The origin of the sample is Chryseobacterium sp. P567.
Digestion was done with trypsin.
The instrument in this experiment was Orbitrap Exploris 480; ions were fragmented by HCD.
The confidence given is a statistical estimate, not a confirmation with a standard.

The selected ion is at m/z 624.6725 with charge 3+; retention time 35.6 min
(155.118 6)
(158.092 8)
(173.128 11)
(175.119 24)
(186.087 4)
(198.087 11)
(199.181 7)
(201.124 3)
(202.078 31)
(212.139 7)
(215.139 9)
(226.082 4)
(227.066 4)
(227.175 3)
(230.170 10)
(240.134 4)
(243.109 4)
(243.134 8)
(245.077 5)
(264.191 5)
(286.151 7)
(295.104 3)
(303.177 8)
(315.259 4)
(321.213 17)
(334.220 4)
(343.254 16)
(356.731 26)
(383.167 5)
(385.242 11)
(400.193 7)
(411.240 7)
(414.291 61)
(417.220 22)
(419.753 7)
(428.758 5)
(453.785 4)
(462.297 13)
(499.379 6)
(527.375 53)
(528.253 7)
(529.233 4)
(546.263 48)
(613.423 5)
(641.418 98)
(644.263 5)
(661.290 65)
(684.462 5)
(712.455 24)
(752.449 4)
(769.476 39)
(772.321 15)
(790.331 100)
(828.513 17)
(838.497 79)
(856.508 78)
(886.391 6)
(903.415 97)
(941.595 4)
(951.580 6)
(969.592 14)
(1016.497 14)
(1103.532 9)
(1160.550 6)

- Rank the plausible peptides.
  1. [+229.1629]-LAINAGSILEDENQR, 0.99

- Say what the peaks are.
  790.331 = y6, 641.418 = b4, 903.415 = y7, 838.497 = b7-H2O, 856.508 = b7, 661.290 = y5, 414.291 = b2, 527.375 = b3, 546.263 = y4, 769.476 = b6, 175.119 = y1, 712.455 = b5, 417.220 = y3, 828.513 = a7, 343.254 = b1, 772.321 = y6-H2O, 969.592 = b8, 1016.497 = y8, 173.128 = internal SI-CO, 230.170 = whole tag, 215.139 = internal LE-CO, 1103.532 = y9, 243.134 = internal LE, 303.177 = y2, 158.092 = y1-NH3, 199.181 = internal IL-CO, 286.151 = y2-NH3, 400.193 = y3-NH3, 528.253 = y4-H2O, 499.379 = a3, 951.580 = b8-H2O, 1160.550 = y10, 886.391 = y7-NH3, 644.263 = y5-NH3, 245.077 = internal ED, 684.462 = a5, 613.423 = a4, 315.259 = a1, 186.087 = internal NA, 941.595 = a8, 243.109 = internal NQ, 752.449 = b6-NH3, 227.066 = internal ED-H2O, 529.233 = y4-NH3, 201.124 = internal SI, 227.175 = internal IL

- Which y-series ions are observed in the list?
  y1, y2, y3, y4, y5, y6, y7, y8, y9 and y10.

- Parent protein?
  Insulinase family protein (EG352_10860, A0AAD0YVX6, Chryseobacterium indologenes), residues 56 to 70; it is shared, with other genes numbering 5.